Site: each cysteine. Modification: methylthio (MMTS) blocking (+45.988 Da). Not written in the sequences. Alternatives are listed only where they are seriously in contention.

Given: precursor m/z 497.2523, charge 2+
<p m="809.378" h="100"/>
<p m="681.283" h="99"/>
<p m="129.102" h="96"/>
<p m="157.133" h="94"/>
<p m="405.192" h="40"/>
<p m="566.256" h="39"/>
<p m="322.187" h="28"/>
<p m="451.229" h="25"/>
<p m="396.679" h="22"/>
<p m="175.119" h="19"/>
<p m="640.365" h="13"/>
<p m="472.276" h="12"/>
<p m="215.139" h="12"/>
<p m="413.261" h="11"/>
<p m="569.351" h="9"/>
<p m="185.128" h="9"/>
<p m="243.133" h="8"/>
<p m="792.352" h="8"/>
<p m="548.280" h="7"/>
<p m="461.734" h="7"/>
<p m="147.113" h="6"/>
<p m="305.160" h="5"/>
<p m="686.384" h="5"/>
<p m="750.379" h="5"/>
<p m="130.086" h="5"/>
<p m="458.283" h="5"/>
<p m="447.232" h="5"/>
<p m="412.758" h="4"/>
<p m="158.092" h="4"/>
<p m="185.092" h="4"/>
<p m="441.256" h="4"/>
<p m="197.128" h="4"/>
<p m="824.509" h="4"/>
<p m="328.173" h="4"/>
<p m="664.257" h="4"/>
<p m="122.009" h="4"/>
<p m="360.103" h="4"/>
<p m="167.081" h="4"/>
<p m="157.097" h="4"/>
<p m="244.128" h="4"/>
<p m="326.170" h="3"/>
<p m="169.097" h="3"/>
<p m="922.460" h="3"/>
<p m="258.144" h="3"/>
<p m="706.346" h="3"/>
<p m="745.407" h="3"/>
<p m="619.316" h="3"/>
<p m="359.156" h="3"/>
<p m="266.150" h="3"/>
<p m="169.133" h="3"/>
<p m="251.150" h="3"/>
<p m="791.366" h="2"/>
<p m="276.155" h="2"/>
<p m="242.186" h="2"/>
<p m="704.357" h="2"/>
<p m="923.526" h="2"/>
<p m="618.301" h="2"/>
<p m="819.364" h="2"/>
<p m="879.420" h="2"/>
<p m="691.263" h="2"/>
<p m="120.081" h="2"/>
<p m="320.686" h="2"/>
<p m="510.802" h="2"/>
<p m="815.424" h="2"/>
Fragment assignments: 175.119 y1 +R, 322.187 y2 +F, 451.229 y3 +E, 566.256 y4 +D, 681.283 y5 +D, 809.378 y6 +K, 405.192 y6++, 922.460 y7 +I, 461.734 y7++, 185.128 b2 +AI, 158.092 y1-NH3, 305.160 y2-NH3, 664.257 y5-NH3, 791.366 y6-H2O, 792.352 y6-NH3, 396.679 y6-NH3++, 157.133 a2, 242.186 internal IK, 244.128 internal KD, 359.156 internal KDD, 360.103 internal DDE, 120.081 immonium F
Shortlist:
#1 AIKDDEFR [0.99]
Neutral mass: 992.490 Da; Residues whose order the peaks leave open: none
Probable co-eluting peptide: RGNIKPSVPAPVEK/3 at m/z 497.96, with 147.113 y1, 276.155 y2, 328.173 b3, 441.256 b4, 472.276 y4, 569.351 b5, 640.365 y6

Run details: The sample analysed here came from Marchantia polymorpha. Protein cleavage by trypsin. Fragmentation by HCD; spectra measured on Orbitrap Exploris 480.